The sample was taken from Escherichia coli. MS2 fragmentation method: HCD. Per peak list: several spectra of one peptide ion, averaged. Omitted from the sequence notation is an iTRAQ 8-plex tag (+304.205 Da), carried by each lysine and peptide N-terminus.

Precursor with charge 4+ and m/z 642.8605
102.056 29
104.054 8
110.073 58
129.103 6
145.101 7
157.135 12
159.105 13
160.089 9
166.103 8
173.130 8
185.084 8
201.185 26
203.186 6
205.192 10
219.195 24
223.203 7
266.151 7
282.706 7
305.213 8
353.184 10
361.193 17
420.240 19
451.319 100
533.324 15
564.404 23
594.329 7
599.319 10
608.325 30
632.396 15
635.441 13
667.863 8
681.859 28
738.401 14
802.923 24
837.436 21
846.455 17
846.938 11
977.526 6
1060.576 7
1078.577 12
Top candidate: DLVVDMTHFIESLEAIK
Match confidence: high, 99%
Runners-up: none close
Matched intensity: 67%; Bonds covered: 12 of 16; From protein: Fumarate reductase iron-sulfur subunit (frdB, P0AC47); Location: 102-118; Taxon: Escherichia coli; Residues the ladder does not order: V4-M6, S12-E14
Peak identities: 102.06 (Imm-E), 104.05 (Imm-M), 110.07 (Imm-H), 282.71 (y2^2), 305.21 (intact tag), 420.24 (b1), 451.32 (y1), 533.32 (b2), 564.40 (y2), 599.32 (b8-H2O^2), 608.33 (b8^2), 632.40 (b3), 635.44 (y3), 681.86 (b9^2), 738.40 (b10^2), 802.92 (b11^2), 837.44 (b12-H2O^2), 977.53 (b6), 1060.58 (b7-H2O), 1078.58 (b7)